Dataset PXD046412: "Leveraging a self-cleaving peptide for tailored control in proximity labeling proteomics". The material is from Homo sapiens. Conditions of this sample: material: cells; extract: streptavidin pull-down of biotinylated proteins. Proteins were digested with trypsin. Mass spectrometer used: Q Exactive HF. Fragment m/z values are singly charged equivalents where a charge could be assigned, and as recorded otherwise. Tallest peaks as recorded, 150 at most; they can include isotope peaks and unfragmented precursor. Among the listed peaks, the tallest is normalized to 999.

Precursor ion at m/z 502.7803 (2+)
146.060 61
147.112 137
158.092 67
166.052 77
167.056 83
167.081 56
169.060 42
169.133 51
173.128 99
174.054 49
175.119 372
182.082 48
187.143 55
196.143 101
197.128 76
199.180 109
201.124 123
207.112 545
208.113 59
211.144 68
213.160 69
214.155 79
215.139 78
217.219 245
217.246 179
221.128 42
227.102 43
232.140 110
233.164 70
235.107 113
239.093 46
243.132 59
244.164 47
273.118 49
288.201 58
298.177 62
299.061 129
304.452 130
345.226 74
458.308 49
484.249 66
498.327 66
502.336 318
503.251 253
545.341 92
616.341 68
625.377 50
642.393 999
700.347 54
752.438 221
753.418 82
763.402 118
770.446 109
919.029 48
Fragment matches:
158.092,y1-NH3
173.128,int. SL-CO
175.119,y1
201.124,int. SL
207.112,a2
232.140,y2
235.107,b2
298.177,int. PSL
345.226,y3
458.308,y4
545.341,y5
642.393,y6
752.438,y7-H2O
753.418,y7-NH3
770.446,y7
Peptide call: SFQPSLLGR (very high)
Theoretical neutral mass: 1003.5451 Da | Precursor error: +1.0 ppm | Intensity explained: 48% | Source protein: Double-stranded RNA-specific adenosine deaminase (ADAR, P55265) | Taxon: Homo sapiens | Neutral mass: 1003.546 Da | Specificity: one end was not made by the enzyme | Order not shown by the fragments: S1-F2